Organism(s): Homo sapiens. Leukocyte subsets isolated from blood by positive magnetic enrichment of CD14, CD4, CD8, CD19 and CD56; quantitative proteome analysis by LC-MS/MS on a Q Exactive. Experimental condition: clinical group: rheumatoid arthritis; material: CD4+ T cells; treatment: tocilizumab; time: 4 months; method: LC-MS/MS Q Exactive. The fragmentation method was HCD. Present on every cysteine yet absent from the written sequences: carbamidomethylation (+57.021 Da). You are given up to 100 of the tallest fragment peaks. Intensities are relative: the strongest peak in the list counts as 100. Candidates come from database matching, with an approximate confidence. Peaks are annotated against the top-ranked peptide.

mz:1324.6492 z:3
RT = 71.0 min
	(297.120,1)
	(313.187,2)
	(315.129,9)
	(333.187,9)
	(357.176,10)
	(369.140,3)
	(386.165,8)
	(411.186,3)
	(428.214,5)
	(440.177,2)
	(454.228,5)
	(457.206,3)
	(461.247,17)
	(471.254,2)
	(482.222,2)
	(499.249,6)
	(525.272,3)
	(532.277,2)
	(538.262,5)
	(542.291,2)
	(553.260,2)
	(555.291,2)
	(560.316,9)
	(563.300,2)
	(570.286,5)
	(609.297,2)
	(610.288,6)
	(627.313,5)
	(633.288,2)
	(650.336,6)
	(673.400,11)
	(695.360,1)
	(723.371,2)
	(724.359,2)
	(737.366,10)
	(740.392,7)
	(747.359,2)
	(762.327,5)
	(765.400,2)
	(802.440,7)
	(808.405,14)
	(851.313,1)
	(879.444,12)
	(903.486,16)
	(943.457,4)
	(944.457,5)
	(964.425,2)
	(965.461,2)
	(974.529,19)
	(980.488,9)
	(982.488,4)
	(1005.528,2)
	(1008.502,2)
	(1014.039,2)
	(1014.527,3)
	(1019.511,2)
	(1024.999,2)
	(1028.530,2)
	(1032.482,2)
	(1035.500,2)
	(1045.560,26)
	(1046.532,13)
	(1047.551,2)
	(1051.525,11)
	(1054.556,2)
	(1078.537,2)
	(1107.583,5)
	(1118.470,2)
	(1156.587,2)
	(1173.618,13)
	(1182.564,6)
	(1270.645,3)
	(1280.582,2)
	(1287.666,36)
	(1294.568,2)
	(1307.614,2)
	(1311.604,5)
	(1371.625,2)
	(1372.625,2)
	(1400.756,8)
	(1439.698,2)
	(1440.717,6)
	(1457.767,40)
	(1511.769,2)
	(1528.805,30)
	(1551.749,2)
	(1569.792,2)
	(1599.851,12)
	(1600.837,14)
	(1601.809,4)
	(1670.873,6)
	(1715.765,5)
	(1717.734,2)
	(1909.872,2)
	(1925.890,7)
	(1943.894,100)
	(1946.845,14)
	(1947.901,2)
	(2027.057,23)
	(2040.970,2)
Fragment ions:
333.187 → y3 +ASR
461.247 → y4 +Q
560.316 → y5 +V
673.400 → y6 +L
802.440 → y7 +E
903.486 → y8 +T
974.529 → y9 +A
1045.560 → y10 +A
1173.618 → y11 +Q
1287.666 → y12 +N
1400.756 → y13 +L
1457.767 → y14 +G
1528.805 → y15 +A
1599.851 → y16 +A
1670.873 → y17 +A
2027.057 → y20 +LNE
1014.039 → y20++
1028.530 → y10-NH3
1156.587 → y11-NH3
1270.645 → y12-NH3
1511.769 → y15-NH3
1005.528 → y20-NH3++
1601.809 → y31-NH3++
2040.970 → b19-H2O
297.120 → int NEA-H2O
313.187 → int AAGL
315.129 → int NEA
357.176 → int LNE
386.165 → int NEAA
428.214 → int LNEA
457.206 → int QEAQ
Possible identities:
#1 [Carbamyl]-LSDSLPPSTGTFQEAQSRLNEAAAGLNQAATELVQASR | 90%
PTMs: carbamylation on the N-terminus
Calculated monoisotopic mass: 3970.9621 Da
Precursor mass error: -9.1 ppm
Share of listed intensity explained: 47%
Protein: Talin-1 (TLN1, Q9Y490)
Position in protein: 1224-1261
Protein's organism: Homo sapiens
Neutral mass: 3970.926 Da
Residues whose order the peaks leave open: L1-R18, L19-E21, A36-R38